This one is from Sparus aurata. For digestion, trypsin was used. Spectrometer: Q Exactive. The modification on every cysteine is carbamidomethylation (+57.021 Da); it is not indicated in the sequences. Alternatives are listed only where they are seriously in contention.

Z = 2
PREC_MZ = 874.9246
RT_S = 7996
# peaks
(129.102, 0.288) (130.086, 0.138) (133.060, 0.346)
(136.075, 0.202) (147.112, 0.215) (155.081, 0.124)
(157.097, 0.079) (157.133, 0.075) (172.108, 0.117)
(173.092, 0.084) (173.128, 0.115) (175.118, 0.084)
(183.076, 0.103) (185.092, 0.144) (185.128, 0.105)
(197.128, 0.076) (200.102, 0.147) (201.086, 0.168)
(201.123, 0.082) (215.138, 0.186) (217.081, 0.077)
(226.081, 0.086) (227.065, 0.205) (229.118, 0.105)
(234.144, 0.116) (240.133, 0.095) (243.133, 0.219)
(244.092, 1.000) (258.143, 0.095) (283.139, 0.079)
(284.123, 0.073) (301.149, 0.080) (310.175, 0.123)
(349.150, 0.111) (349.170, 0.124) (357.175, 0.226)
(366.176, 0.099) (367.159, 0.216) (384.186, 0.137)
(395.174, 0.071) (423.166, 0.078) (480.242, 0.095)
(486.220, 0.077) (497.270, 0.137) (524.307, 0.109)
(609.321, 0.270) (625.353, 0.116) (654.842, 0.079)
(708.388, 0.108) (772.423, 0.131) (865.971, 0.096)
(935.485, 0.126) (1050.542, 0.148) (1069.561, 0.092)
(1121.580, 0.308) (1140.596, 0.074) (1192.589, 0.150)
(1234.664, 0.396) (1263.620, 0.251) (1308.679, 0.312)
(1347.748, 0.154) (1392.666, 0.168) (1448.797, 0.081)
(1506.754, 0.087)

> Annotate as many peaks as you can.
y1	147.112
y2	310.175
y4	524.307
y5	625.353
y6	772.423
y7	935.485
y9	1192.589
y10	1263.620
y11	1392.666
b2	244.092
b3	357.175
b4	486.220
y1-H2O	129.102
y1-NH3	130.086
b2-H2O	226.081
b2-NH3	227.065
imm Y	136.075

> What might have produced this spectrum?
#1 DQLEAEQYFTTLYK (confident)

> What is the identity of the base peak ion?
The m/z 244.092 peak is b2, meaning the first 2 residues (DQ), charge 1+.

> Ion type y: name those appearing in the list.
y1, y2, y4, y5, y6, y7, y9, y10 and y11.

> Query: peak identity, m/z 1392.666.
For m/z 1392.666, the assignment is y11: the last 11 residues (EAEQYFTTLYK), charge 1+.

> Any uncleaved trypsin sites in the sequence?
None present.